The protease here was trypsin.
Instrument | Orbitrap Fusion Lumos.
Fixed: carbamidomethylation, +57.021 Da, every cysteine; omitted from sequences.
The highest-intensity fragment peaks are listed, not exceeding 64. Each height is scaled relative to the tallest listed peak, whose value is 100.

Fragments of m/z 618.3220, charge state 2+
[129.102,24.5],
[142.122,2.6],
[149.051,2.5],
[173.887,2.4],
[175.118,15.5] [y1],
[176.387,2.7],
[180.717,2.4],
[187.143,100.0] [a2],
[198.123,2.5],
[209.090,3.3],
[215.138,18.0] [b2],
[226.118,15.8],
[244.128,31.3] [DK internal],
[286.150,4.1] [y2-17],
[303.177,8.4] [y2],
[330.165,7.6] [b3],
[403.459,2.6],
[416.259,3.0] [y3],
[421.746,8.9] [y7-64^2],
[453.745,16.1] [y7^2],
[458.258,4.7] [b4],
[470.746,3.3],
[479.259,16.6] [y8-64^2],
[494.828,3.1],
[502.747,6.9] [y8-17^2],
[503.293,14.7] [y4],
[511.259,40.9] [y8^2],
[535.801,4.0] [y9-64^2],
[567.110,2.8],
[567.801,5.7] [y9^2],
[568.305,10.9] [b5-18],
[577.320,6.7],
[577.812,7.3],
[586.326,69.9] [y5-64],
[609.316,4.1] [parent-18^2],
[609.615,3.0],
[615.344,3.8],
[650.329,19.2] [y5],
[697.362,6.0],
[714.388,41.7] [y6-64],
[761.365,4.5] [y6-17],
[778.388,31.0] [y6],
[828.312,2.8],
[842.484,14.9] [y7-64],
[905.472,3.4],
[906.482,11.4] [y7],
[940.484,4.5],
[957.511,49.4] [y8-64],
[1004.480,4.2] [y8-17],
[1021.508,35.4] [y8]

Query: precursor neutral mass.
With 1.00728 as the proton mass, (m/z − 1.00728) × 2 = 1234.629 Da.

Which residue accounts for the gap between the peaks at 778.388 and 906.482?
A residue mass of 128.095, that of lysine (K), matches the observed gap of 128.094.

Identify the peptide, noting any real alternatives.
TIDKQM(ox)SIQR (confidence 99%)

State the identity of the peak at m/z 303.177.
The signal at m/z 303.177 is annotated y2: the last 2 residues (QR), charge 1+.

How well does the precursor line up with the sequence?
The error is -3.7 ppm relative to the theoretical m/z of 618.3243.

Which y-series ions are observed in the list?
y1, y2, y3, y4, y5, y6, y7, y8 and y9.